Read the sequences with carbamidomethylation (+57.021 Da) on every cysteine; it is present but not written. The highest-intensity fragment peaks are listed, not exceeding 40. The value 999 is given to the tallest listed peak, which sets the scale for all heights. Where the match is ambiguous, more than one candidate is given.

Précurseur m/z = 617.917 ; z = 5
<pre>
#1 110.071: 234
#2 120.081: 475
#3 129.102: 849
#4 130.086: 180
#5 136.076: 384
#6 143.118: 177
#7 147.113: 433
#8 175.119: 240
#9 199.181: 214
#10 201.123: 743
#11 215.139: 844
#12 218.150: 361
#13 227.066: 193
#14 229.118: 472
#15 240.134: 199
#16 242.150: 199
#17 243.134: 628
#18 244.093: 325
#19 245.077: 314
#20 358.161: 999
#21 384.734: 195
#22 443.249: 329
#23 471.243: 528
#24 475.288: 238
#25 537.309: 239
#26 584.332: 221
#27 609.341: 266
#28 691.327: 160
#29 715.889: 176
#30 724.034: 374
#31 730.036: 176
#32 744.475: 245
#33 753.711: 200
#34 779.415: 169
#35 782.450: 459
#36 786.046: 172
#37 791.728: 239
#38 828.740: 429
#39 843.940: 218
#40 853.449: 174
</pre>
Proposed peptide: LEDLLQDAQDEKEQLNEYKGHLSGLAK via the M+1 peak - probable
Modified residues: none; Explained intensity: 73%; Backbone bonds with an ion: 12 of 26; Protein's organism: Homo sapiens
What each peak is:
<pre>
#1 110.071: 234 = immonium H
#2 120.081: 475 = none
#3 129.102: 849 = y1-H2O
#4 130.086: 180 = y1-NH3
#5 136.076: 384 = immonium Y
#6 143.118: 177 = none
#7 147.113: 433 = y1
#8 175.119: 240 = none
#9 199.181: 214 = none
#10 201.123: 743 = y2-NH3
#11 215.139: 844 = a2
#12 218.150: 361 = y2
#13 227.066: 193 = internal-ED-H2O
#14 229.118: 472 = internal-DL
#15 240.134: 199 = none
#16 242.150: 199 = internal-LQ
#17 243.134: 628 = b2
#18 244.093: 325 = internal-QD
#19 245.077: 314 = internal-ED
#20 358.161: 999 = b3
#21 384.734: 195 = none
#22 443.249: 329 = a4
#23 471.243: 528 = b4
#24 475.288: 238 = y5
#25 537.309: 239 = y10++
#26 584.332: 221 = b5
#27 609.341: 266 = none
#28 691.327: 160 = b12-NH3++
#29 715.889: 176 = none
#30 724.034: 374 = none
#31 730.036: 176 = none
#32 744.475: 245 = none
#33 753.711: 200 = none
#34 779.415: 169 = y14++
#35 782.450: 459 = y8
#36 786.046: 172 = none
#37 791.728: 239 = y21+++
#38 828.740: 429 = none
#39 843.940: 218 = y15++
#40 853.449: 174 = none
</pre>

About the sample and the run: organism=Homo sapiens. Experimental condition: clinical group: histologically normal; time: adult; material: B cells; extract: SDS-PAGE gel protein fractionation; method: gel fractionation, LTQ Orbitrap Elite; fraction: 03. Protein cleavage by trypsin. Ions fragmented via HCD.